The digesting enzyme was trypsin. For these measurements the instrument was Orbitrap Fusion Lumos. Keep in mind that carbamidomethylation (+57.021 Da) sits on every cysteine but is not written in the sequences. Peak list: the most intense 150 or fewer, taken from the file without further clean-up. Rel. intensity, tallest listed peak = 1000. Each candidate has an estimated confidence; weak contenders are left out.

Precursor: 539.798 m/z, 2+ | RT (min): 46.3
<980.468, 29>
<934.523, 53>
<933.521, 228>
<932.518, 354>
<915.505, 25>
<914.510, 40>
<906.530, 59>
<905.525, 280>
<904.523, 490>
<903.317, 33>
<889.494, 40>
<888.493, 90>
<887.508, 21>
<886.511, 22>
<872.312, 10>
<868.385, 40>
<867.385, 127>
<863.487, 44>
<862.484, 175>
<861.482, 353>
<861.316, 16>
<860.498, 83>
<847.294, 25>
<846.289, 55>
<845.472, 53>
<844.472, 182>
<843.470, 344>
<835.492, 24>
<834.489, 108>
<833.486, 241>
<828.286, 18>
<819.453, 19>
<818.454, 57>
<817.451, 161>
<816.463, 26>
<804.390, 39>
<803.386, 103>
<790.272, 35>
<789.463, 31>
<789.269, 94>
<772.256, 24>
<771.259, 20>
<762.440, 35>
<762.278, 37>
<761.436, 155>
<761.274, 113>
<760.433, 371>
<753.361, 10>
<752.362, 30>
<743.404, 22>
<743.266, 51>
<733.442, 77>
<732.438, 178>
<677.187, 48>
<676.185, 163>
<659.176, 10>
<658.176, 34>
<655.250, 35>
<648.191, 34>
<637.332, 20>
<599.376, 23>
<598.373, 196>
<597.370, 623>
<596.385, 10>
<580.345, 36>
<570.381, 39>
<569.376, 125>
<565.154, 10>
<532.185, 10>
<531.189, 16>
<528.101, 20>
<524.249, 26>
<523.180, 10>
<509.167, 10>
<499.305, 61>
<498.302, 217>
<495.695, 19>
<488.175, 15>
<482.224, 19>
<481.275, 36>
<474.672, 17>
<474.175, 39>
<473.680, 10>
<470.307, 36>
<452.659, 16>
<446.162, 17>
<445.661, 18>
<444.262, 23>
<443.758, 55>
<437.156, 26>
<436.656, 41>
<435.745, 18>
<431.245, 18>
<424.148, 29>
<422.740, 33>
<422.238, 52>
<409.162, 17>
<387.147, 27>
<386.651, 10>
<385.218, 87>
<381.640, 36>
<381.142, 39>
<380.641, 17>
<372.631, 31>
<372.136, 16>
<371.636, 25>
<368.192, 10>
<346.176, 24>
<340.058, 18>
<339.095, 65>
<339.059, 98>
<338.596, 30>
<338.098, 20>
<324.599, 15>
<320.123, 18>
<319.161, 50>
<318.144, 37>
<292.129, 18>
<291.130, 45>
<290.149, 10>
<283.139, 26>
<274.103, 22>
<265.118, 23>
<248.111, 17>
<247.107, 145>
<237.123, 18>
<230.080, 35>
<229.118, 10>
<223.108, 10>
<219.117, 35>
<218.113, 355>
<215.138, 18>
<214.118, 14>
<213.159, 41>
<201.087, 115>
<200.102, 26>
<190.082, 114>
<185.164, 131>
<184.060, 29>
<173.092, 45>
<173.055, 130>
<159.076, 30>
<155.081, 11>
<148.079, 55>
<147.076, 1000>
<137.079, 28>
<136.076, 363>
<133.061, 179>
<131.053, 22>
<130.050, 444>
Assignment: RVEIVYTAQ
Est. probability: 99%
PTMs: none
Explained intensity: 71%
Backbone bonds with an ion: 6 of 8
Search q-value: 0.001
Measured neutral mass: 1077.581 Da
Residues whose order the peaks leave open: R1-E3
Peak identities: y1 = 147.076; y2 = 218.113; y3 = 319.161; y4 = 482.224; b3 = 385.218; b4 = 498.302; b5 = 597.370; b6 = 760.433; b7 = 861.482; b7^2 = 431.245; b8 = 932.518; y1-NH3 = 130.050; y2-H2O = 200.102; y2-NH3 = 201.087; b3-NH3 = 368.192; b4-NH3 = 481.275; b5-NH3 = 580.345; b6-NH3 = 743.404; b7-H2O = 843.470; b7-H2O^2 = 422.238; b8-H2O = 914.510; a4 = 470.307; a5 = 569.376; a6 = 732.438; a7 = 833.486; a8 = 904.523; internal TA-H2O = 155.081; internal TA = 173.092; internal IV-CO = 185.164; internal IV = 213.159; internal VE = 229.118; internal YT-CO = 237.123; internal YT-H2O = 247.107; internal YT = 265.118; Imm-Y = 136.076; y1-NH3 13C = 131.053; Imm-Y 13C = 137.079; y1 13C = 148.079; y2 13C = 219.117; internal YT-H2O 13C = 248.111; b7-H2O^2 13C = 422.740; b4 13C = 499.305; a5 13C = 570.381; b5 13C = 598.373; b5 13C2 = 599.376; a6 13C = 733.442; b6 13C = 761.436; b6 13C2 = 762.440; a7 13C = 834.489; a7 13C2 = 835.492; b7-H2O 13C = 844.472; b7-H2O 13C2 = 845.472; b7 13C = 862.484; b7 13C2 = 863.487; a8 13C = 905.525; a8 13C2 = 906.530; b8-H2O 13C = 915.505; b8 13C = 933.521; b8 13C2 = 934.523